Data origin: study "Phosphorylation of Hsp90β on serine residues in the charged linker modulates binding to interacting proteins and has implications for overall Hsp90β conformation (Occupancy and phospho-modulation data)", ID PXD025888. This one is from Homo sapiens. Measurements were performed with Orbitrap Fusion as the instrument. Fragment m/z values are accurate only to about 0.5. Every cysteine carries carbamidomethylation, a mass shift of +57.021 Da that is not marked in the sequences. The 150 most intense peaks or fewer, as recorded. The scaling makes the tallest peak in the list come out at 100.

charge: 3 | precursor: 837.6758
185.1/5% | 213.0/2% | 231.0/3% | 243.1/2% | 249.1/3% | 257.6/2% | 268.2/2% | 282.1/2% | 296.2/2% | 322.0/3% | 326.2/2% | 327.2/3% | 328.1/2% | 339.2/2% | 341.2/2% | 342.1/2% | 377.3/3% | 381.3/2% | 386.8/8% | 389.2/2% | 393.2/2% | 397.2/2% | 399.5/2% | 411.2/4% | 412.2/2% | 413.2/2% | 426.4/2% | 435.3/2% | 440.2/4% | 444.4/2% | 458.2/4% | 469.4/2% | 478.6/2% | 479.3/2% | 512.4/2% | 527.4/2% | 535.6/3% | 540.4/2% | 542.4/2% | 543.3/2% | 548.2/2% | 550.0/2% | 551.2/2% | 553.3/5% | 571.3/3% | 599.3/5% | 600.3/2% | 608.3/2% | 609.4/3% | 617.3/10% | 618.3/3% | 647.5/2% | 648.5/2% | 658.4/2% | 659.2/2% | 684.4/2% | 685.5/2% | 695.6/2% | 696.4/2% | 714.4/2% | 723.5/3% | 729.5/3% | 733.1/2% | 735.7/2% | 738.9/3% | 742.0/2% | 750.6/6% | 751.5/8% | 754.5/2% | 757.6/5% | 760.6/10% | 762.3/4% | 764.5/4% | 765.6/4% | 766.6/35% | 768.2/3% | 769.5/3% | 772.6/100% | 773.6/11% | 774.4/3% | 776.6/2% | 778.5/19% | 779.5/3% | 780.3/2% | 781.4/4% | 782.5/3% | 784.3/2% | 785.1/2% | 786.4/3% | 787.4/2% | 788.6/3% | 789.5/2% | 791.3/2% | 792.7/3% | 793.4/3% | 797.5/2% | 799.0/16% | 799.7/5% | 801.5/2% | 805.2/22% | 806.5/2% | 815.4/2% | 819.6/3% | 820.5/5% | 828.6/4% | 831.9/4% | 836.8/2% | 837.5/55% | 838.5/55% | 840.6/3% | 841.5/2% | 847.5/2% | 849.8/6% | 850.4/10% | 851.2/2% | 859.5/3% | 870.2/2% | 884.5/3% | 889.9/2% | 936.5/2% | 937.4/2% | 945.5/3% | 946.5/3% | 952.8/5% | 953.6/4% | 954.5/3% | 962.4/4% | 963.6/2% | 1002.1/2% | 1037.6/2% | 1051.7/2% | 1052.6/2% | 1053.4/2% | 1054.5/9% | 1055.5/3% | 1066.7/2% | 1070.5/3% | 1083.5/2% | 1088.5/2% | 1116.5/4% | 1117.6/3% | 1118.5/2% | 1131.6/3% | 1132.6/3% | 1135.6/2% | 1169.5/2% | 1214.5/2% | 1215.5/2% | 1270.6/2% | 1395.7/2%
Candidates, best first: {"ER[Label:13C(6)15N(4)]DHS[Phospho]PTPSVFNS[Phospho]DEER[Label:13C(6)15N(4)]YR[Label:13C(6)15N(4)]": 0.75, "ER[Label:13C(6)15N(4)]DHSPT[Phospho]PSVFNS[Phospho]DEER[Label:13C(6)15N(4)]YR[Label:13C(6)15N(4)]": 0.20}
The fragments leave the site open.
Observed mass: 2510.006 Da
Assigned peaks, assuming the first: 185.1 is y1, 386.8 is y5 2+, 411.2 is b3, 617.3 is b5-H3PO4, 618.3 is b5-H3PO4 M+1, 714.4 is b6-H3PO4, 751.5 is y11 2+, 772.6 is y5, 773.6 is y5 M+1, 805.2 is prec-H3PO4 3+, 815.4 is b7-H3PO4, 850.4 is y13 2+, 1054.5 is y7, 1055.5 is y7 M+1, 1070.5 is y8-H3PO4